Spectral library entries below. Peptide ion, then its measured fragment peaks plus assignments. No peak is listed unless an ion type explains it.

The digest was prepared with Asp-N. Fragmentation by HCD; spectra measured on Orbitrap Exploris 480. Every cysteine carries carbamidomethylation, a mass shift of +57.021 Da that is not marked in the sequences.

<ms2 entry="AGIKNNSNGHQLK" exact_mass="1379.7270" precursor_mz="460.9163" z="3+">
<m_z>129.066 129.102 130.086 147.113 195.087 242.186 260.198 263.162 266.125 291.673 323.146 370.244 371.230 388.256 437.188 437.235 437.570 440.715 449.236 455.240 484.289 488.731 497.248 497.743 506.256 525.317 561.785 570.301 582.336 598.332 646.843 655.353 685.363 696.378 783.413 880.424 897.453 993.495 994.478 1011.498</m_z>
<rel_int>9 100 15 15 5 7 6 4 6 4 6 7 8 5 4 3 4 4 4 3 5 5 10 6 3 5 11 20 11 10 7 6 4 16 5 3 4 4 8 7</rel_int>
<annotation>"b2" "y1-H2O" "y1-NH3" "y1" "GH internal" "y2-H2O" "y2" "y4++" "HQ internal" "y5++" "GHQ internal" "b4" "y3-NH3" "y3" "NGHQ internal" "y12+++" "y12+++ isotope" "y8-NH3++" "y8++" "prec-NH3+++" "b5" "b10-NH3++" "b10++" "y9-NH3++" "y9++" "y4" "y10-NH3++" "y10++" "y5" "b6" "y12-NH3++" "y12++" "b7" "y6" "y7" "y8-NH3" "y8" "b10" "y9-NH3" "y9"</annotation>
</ms2>
Confidence in the match: very high

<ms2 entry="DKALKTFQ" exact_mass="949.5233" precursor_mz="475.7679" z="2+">
<m_z>120.081 130.050 147.077 226.119 227.102 244.129 294.145 297.156 313.224 315.167 395.193 409.743 414.271 418.255 428.248 466.765 490.303 523.288 636.372 707.410 804.462</m_z>
<rel_int>25 48 100 59 12 25 26 20 15 24 10 13 31 14 10 6 6 38 42 91 6</rel_int>
<annotation>"Imm-F" "y1-NH3" "y1" "b2-H2O" "b2-NH3" "b2" "y2" "b3-H2O" "KAL internal" "b3" "y3" "y7-NH3++" "ALKT internal" "y7++" "b4" "prec-H2O++" "LKTF internal" "y4" "y5" "y6" "b7"</annotation>
</ms2>
Confidence in the match: very high

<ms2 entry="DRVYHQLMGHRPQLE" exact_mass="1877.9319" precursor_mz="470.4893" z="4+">
<m_z>130.050 136.076 148.061 261.146 336.168 371.204 400.196 456.737 466.236 468.250 534.265 540.272 540.607 642.355 671.326 799.386 809.906</m_z>
<rel_int>50 20 56 13 17 12 100 41 10 16 41 47 52 12 60 10 23</rel_int>
<annotation>"y1-H2O" "Imm-Y" "y1" "y2" "b5++" "b3" "b6++" "b7++" "prec-NH3++++" "y4-H2O" "b4" "b13+++" "b13+++ isotope" "y5" "b5" "b6" "b13++"</annotation>
</ms2>
Confidence in the match: very high